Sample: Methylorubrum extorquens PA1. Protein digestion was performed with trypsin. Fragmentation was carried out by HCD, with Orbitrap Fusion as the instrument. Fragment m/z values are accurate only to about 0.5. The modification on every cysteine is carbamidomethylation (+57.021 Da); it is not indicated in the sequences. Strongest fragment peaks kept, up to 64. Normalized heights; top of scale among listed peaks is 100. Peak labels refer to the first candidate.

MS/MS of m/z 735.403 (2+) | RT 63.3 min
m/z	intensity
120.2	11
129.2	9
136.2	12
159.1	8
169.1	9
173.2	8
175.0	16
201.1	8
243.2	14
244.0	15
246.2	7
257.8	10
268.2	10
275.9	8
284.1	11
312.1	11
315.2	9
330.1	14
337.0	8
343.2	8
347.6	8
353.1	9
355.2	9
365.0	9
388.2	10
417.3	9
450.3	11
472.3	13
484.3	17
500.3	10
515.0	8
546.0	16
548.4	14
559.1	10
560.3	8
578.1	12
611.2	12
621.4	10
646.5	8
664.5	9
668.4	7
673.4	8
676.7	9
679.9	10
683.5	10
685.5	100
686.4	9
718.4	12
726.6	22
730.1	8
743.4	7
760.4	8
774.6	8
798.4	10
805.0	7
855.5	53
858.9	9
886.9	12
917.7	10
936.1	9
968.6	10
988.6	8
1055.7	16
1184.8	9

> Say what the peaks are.
y1 +R 175.0; y2 +A 246.2; y4 +AA 388.2; y7 +PAE 685.5; y7^2 343.2; y8 +L 798.4; y9 +G 855.5; y10 +L 968.6; y11 +S 1055.7; y12 +E 1184.8; b2 +AT 173.2; y5-NH3 500.3; y7-NH3 668.4; b3-H2O 268.2; b5-H2O 484.3; parent-H2O^2 726.6; y7 13C 686.4

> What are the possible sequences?
1. ATLESLGLPAEAAAR (prob. 99%)

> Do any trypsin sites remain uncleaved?
No.

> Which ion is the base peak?
m/z 685.5 = y7; the last 7 residues (PAEAAAR), charge 1+.

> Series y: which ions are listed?
y1, y2, y4, y7, y8, y9, y10, y11 and y12.